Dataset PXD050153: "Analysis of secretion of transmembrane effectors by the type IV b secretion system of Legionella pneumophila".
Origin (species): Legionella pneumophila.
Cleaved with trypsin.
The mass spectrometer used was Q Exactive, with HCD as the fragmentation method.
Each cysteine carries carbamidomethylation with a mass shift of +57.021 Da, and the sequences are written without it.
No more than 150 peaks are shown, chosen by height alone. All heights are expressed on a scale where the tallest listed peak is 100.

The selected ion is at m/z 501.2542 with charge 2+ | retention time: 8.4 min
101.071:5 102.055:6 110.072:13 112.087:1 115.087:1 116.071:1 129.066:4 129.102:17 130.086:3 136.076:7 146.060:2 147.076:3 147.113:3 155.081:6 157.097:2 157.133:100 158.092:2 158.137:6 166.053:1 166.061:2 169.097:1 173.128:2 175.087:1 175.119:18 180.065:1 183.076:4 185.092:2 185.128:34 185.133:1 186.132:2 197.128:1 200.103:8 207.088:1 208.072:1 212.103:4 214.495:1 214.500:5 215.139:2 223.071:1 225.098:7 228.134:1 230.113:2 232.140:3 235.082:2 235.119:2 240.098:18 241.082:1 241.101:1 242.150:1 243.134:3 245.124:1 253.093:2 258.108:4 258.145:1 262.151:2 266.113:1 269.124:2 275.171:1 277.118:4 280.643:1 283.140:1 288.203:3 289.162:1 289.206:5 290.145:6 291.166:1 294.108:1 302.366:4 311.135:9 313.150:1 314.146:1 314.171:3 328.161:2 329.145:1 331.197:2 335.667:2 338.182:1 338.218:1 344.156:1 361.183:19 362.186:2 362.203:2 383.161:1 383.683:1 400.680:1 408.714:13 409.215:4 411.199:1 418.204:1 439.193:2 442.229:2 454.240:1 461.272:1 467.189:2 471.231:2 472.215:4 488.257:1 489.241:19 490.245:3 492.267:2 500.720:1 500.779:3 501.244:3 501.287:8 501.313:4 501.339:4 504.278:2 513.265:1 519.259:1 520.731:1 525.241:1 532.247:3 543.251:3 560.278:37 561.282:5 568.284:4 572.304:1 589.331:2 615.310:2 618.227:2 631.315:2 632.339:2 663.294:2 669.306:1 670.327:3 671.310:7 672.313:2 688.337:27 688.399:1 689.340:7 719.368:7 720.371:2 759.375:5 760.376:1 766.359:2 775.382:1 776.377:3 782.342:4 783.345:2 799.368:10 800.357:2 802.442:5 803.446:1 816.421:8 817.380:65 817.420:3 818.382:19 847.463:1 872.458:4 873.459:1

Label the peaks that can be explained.
Imm-Q 101.071
Imm-E 102.055
Imm-R-NH3 112.087
a2 157.133
y1-NH3 158.092
a2 M+1 158.137
y1 175.119
b2 185.128
b2 M+1 186.132
internal QA 200.103
internal IE-CO 215.139
internal EQ-CO 230.113
internal EQ-H2O 240.098
internal EQ-H2O M+1 241.101
internal IE 243.134
y4++ 245.124
internal EQ 258.108
y5++ 280.643
y2 290.145
internal EQA-H2O 311.135
b3 314.171
internal QAQ 328.161
internal EQA 329.145
y6-H2O++ 335.667
y3-NH3 344.156
y3 361.183
y3 M+1 362.186
y7-NH3++ 400.680
b4 442.229
y4-H2O 471.231
y4-NH3 472.215
y4 489.241
y4 M+1 490.245
b5 513.265
y5-NH3 543.251
y5 560.278
y5 M+1 561.282
y6-H2O 670.327
y6-NH3 671.310
y6-NH3 M+1 672.313
y6 688.337
y6 M+1 689.340
y7-H2O 799.368
y7-NH3 800.357
y7 817.380
y7 M+1 818.382

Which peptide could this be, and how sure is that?
AIEQAQADR - almost certain, 99%